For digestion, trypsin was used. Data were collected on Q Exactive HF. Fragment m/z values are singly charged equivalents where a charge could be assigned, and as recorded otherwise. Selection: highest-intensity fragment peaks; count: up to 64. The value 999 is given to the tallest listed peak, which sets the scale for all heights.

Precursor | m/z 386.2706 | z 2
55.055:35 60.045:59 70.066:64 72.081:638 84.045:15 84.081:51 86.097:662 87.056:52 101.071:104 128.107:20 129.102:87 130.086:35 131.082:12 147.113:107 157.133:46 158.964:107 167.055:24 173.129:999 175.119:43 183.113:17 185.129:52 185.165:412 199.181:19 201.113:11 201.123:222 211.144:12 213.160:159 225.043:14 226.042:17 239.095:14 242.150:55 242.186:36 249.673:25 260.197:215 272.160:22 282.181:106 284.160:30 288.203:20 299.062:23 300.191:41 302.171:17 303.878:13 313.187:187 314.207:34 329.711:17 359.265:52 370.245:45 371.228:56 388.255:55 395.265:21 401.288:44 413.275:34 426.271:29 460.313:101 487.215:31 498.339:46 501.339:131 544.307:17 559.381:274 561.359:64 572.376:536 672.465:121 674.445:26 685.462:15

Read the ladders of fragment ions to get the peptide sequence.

With a charge of 2+, the precursor at m/z 386.2706 amounts to 770.527 Da as a neutral molecule.

y ladder as read from the C-terminus, with water plus a proton (19.018) as the base:
y1 147.113: +128.095 = K
y2 260.197: +113.084 = L/I
y3 359.265: +99.068 = V
y4 460.313: +101.048 = T
y5 559.381: +99.068 = V
y6 672.465: +113.084 = L/I
Last y -> MH+ (whole peptide): 99.07 = V

b ladder, read from the N-terminal end, beginning with a proton (1.007):
b2 213.160: +212.153 = possibly L/I + V
b4 413.275: +200.115 = possibly L/I + S, or T + V
Spacing between the final b ion and MH+ minus water: 340.25 = a gap, not read here

The matched peptide reads VLVTVLK and has a calculated mass of 770.527 Da. Caveat: nothing in these steps tells L from I.

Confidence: 0.99
Fragment ions: internal VT-CO 173.129, imm L/I 86.097, imm V 72.081, a2+ 185.165, y5+ 559.381, internal VT 201.123, y2+ 260.197, b2+ 213.160, y6+ 672.465, y1+ 147.113, internal VTV-H2O 282.181, y4+ 460.313, y1-H2O+ 129.102, y3+ 359.265, imm K-NH3 84.081, internal VTV 300.191, y2-H2O+ 242.186, y1-NH3+ 130.086, b4+ 413.275, internal LVT 314.207, b4-H2O+ 395.265, internal VT-H2O 183.113